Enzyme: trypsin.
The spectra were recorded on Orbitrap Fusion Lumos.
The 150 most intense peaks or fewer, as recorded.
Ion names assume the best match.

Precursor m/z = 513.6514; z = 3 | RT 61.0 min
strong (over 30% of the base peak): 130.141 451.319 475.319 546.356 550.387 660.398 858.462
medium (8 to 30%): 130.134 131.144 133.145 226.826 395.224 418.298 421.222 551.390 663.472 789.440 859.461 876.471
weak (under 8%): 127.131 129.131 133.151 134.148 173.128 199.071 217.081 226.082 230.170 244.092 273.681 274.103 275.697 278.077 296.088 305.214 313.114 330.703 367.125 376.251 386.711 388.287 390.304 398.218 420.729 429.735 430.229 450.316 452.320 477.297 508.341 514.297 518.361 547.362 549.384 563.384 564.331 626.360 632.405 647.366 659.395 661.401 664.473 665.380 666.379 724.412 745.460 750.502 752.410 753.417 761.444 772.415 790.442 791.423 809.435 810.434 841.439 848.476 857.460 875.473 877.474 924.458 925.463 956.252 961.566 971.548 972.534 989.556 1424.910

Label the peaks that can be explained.
451.319 = y1 +K(tmtpro), 550.387 = y2 +V, 275.697 = y2^2+, 663.472 = y3 +L, 750.502 = y4 +S, 418.298 = b1 +(tmtpro)-L, 475.319 = b2 +G, 546.356 = b3 +A, 660.398 = b4 +N, 789.440 = b5 +E, 876.471 = b6 +S, 989.556 = b7 +L, 772.415 = b5-NH3, 858.462 = b6-H2O, 971.548 = b7-H2O, 972.534 = b7-NH3, 390.304 = a1, 518.361 = a3, 632.405 = a4, 761.444 = a5, 848.476 = a6, 961.566 = a7, 199.071 = int ES-H2O, 217.081 = int ES, 226.082 = int NE-H2O, 244.092 = int NE, 305.214 = whole tag, 127.131 = tag reporter, 129.131 = tag reporter, 130.134 = tag reporter, 130.141 = tag reporter, 131.144 = tag reporter, 133.145 = tag reporter, 133.151 = tag reporter, 134.148 = tag reporter, 452.320 = y1 iso1, 547.362 = b3 iso1, 551.390 = y2 iso1, 661.401 = b4 iso1, 664.473 = y3 iso1, 790.442 = b5 iso1, 859.461 = b6-H2O iso1, 877.474 = b6 iso1

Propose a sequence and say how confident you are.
{"(tmtpro)-LGANESLVK(tmtpro)": 0.99}

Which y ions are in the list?
y1, y2, y3 and y4.

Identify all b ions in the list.
b1, b2, b3, b4, b5, b6 and b7.

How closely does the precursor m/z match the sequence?
By calculation the m/z is 513.6514, which means an error of -0.1 ppm.

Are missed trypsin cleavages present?
No, none.